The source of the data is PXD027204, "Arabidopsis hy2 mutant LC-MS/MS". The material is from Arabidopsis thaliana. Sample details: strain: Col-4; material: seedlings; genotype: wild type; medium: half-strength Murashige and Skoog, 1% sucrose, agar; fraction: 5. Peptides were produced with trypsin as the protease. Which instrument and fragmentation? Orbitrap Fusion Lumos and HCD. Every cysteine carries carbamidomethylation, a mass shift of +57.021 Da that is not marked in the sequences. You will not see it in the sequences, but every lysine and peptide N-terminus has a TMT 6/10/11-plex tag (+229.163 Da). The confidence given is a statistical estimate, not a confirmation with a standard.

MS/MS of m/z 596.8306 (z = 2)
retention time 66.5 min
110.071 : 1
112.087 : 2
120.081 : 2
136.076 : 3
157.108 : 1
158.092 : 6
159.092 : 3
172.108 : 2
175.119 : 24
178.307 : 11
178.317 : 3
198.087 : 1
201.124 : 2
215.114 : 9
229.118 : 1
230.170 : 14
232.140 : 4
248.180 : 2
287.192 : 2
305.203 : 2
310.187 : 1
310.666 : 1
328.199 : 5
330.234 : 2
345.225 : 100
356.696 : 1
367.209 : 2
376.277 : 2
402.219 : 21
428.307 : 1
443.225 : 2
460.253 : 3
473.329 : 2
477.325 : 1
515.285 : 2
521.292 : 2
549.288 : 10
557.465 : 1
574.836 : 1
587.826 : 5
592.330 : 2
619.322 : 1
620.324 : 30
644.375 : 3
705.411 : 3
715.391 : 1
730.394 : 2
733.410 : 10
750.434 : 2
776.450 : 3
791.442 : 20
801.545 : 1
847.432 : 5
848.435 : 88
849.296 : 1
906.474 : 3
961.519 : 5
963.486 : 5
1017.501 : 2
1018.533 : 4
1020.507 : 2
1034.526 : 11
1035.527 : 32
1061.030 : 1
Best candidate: GDFAIDIGR (99%)
Modifications: only the fixed ones | Formula: C50[13C]4H86N13[15N]O16 | Calculated monoisotopic mass: 1191.6451 Da | Share of listed intensity explained: 77% | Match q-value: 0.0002 | Protein: Nucleoside diphosphate kinase 1 (NDK1, P39207) | Residues: 103-111 | Organism: Arabidopsis thaliana | Stretches of unproven order: none
Assigned peaks:
m/z 112.09: immonium R-NH3
m/z 120.08: immonium F
m/z 157.11: y1-H2O
m/z 158.09: y1-NH3
m/z 175.12: y1
m/z 201.12: int ID-CO
m/z 215.11: y2-NH3
m/z 229.12: int ID
m/z 230.17: cleaved tag
m/z 232.14: y2
m/z 287.19: b1
m/z 328.20: y3-NH3
m/z 345.23: y3
m/z 402.22: b2
m/z 443.23: y4-NH3
m/z 460.25: y4
m/z 521.29: a3
m/z 549.29: b3
m/z 587.83: precursor-H2O++
m/z 592.33: a4
m/z 620.32: b4
m/z 644.38: y6
m/z 705.41: a5
m/z 715.39: b5-H2O
m/z 733.41: b5
m/z 791.44: y7
m/z 848.44: b6
m/z 906.47: y8
m/z 961.52: b7
m/z 1018.53: b8